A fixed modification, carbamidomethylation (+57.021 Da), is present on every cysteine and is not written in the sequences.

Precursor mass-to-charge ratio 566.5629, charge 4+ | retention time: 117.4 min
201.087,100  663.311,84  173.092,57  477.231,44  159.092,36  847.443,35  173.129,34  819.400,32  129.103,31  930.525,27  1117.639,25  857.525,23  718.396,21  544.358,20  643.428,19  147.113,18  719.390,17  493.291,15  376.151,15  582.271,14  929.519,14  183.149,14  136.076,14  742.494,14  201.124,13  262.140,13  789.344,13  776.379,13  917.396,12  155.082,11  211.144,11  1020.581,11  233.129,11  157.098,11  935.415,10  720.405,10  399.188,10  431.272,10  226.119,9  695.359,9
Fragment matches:
147.113	y1
431.272	y3
544.358	y4
643.428	y5
742.494	y6
857.525	y7
1020.581	y8
1117.639	y9
201.087	b2
129.103	y1-H2O
173.092	a2
376.151	internal PYD
493.291	internal PARPA
136.076	imm(Y)
Proposed peptide: AEVPARPAPQEPYDVVLQRK [highly likely]
PTMs: none | Elemental formula: C101H163N29O30 | Monoisotopic mass: 2262.2121 Da | Precursor mass error: +4.6 ppm | Backbone bonds with an ion: 9 of 19 | Order taken from the database: A1-E2, V3-E11, Q18-R19

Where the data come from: The origin of the sample is Homo sapiens. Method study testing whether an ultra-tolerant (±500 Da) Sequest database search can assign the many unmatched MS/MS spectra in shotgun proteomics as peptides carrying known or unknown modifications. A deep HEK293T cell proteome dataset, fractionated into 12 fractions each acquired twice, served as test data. Experimental condition: strain: HEK293T; material: cells; method: Q Exactive, data-dependent MS/MS. The protease used was trypsin. Fragmentation | HCD.